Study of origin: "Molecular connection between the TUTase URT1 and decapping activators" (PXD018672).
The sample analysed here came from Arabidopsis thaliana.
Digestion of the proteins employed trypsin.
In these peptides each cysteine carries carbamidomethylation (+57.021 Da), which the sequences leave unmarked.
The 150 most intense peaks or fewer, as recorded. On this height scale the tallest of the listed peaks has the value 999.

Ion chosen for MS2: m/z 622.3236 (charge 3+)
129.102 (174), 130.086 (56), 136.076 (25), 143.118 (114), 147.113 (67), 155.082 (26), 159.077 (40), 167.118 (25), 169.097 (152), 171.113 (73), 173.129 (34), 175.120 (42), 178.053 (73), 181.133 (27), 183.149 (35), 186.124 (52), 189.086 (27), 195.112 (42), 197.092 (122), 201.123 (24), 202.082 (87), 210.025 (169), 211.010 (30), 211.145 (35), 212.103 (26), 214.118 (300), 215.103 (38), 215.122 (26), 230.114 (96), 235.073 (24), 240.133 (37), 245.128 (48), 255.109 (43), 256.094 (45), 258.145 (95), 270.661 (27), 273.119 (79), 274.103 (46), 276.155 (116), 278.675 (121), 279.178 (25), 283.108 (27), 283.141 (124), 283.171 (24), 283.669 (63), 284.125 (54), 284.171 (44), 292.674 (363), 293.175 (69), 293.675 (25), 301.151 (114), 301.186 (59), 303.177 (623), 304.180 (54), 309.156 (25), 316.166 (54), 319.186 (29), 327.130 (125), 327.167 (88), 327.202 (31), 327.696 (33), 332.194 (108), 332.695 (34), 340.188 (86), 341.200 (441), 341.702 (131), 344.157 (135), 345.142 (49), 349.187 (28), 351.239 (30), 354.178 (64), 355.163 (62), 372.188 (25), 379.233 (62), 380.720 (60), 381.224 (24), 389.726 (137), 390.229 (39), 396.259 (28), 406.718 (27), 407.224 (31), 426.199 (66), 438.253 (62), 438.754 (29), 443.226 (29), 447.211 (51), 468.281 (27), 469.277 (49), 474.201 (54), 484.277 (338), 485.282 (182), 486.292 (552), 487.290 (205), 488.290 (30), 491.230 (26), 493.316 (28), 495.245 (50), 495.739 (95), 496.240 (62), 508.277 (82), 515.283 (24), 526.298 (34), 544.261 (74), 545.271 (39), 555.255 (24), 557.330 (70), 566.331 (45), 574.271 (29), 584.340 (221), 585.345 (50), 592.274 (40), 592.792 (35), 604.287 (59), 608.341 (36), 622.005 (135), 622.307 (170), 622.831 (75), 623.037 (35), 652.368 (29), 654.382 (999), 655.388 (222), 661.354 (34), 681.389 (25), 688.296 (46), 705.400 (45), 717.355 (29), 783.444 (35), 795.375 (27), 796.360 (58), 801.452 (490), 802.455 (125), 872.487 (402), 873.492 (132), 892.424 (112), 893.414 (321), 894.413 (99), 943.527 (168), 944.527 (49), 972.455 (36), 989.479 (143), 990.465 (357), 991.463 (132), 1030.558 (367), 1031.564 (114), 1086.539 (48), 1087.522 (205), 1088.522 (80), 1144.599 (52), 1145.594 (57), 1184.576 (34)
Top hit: GLKSTPPPPPPGFSSN[Deamidated]QR (confidence 98%)
Mods: deamidation on N16
Theoretical neutral mass: 1863.9479 Da
Explained intensity: 32%
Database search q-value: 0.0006
Observed mass: 1863.949 Da
Assignments: y1 (175.120), y2 (303.177), y5 (592.274), y7 (796.360), y8 (893.414), y8++ (447.211), y9 (990.465), y9++ (495.739), y10 (1087.522), y10++ (544.261), y11 (1184.576), y11++ (592.792), b2 (171.113), b6 (584.340), b6++ (292.674), b7 (681.389), b7++ (341.200), b8++ (389.726), b9++ (438.253), y9-H2O (972.455), b5-H2O (469.277), b6-H2O (566.331), b6-H2O++ (283.669), b7-H2O++ (332.194), b8-H2O++ (380.720), b11-H2O++ (526.298), a2 (143.118), internal PPPG (349.187), b6-H2O++ isotope (284.171), b6++ isotope (293.175), b6++ 2nd isotope (293.675), y2 isotope (304.180), b7-H2O++ isotope (332.695), b7++ isotope (341.702), b8-H2O++ isotope (381.224), b8++ isotope (390.229), b9++ isotope (438.754), y9++ isotope (496.240), b6 isotope (585.345), y8 isotope (894.413), y9 isotope (991.463), y10 isotope (1088.522)